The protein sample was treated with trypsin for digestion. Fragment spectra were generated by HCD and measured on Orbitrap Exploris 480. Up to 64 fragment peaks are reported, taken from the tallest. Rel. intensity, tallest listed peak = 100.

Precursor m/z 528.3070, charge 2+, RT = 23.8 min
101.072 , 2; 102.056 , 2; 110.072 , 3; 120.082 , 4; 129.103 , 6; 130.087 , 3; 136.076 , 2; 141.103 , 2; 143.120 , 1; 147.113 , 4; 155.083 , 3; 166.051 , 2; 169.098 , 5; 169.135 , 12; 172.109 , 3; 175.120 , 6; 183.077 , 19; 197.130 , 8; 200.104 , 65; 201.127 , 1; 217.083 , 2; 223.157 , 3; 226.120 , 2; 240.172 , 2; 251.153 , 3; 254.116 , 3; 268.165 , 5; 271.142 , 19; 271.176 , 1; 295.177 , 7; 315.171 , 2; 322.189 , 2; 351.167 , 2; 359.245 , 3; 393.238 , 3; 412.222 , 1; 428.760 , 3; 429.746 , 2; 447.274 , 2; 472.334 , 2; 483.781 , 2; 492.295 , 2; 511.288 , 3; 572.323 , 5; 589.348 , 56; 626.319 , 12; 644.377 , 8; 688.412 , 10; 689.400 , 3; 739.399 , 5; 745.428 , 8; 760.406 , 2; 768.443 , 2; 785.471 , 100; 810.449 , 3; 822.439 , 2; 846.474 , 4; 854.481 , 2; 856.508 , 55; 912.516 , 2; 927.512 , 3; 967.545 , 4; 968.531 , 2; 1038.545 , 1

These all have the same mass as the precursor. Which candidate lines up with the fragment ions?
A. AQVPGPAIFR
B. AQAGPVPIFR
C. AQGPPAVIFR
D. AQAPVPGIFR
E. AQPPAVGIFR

D; AQAPVPGIFR. Matched b and y fragment ions: 5 for A, 8 for B, 5 for C, 12 for D and 6 for E.

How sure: firm
Peak identities:
- y1, 175.12
- y2, 322.19
- y4, 492.30
- y5, 589.35
- y5^2, 295.18
- y6, 688.41
- y7, 785.47
- y7^2, 393.24
- y8, 856.51
- y8^2, 428.76
- b2, 200.10
- b3, 271.14
- y5-17, 572.32
- y7-17, 768.44
- y9-17, 967.55
- b2-17, 183.08
- b3-17, 254.12
- b4-17, 351.17
- a2, 172.11
- internal AP-28, 141.10
- internal PG, 155.08
- internal AP, 169.10
- internal PV-28, 169.14
- internal PV, 197.13
- internal APV, 268.17
- immonium Q, 101.07
- immonium F, 120.08
Likely interfering peptide: KGEPVDITTDGLLAR (3+, m/z 528.96): y3 359.25, b4 412.22, b5 511.29, b6 626.32, y6 644.38, b7 739.40, y7 745.43, y8 846.47